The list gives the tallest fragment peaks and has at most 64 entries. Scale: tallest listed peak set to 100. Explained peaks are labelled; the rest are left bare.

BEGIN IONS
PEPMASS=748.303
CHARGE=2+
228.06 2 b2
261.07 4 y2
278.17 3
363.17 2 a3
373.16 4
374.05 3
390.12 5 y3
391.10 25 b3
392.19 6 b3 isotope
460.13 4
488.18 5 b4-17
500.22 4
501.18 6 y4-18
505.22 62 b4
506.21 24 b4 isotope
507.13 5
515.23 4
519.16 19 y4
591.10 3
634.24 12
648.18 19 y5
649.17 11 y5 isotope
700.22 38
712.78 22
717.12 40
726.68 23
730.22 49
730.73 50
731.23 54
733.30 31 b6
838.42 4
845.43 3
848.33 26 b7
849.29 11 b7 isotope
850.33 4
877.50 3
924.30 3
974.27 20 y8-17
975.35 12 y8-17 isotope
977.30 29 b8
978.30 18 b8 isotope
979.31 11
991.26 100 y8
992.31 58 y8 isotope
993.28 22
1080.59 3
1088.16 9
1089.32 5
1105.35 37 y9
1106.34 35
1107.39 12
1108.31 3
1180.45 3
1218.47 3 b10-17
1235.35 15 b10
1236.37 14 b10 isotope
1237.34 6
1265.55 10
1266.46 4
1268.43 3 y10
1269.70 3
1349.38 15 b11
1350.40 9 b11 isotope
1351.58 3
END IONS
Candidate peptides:
1. NIYNPMDEEENQ: 99%
Mods: none
Calculated mass: 1494.5933 Da
Bond coverage: 9 of 11
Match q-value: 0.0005
Source protein: General transcription and DNA repair factor IIH subunit TFB5 (TFB5, Q3E7C1)
Location: 61-72
Neutral mass: 1494.591 Da
Order taken from the database: N1-I2, P5-M6

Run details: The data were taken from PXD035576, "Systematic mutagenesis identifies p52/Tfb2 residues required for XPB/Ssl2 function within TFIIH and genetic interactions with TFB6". The origin of the sample is Saccharomyces cerevisiae. Sample conditions: material: Rad3-protein A immunoprecipitate (TFIIH) from whole-cell extract; medium: CSM minus leucine; extract: IgG pull-down, TEV elution, trypsin digest. For digestion, trypsin was used. The instrument in this experiment was Orbitrap Eclipse. Low-resolution MS/MS; allow 0.5 m/z on fragment masses.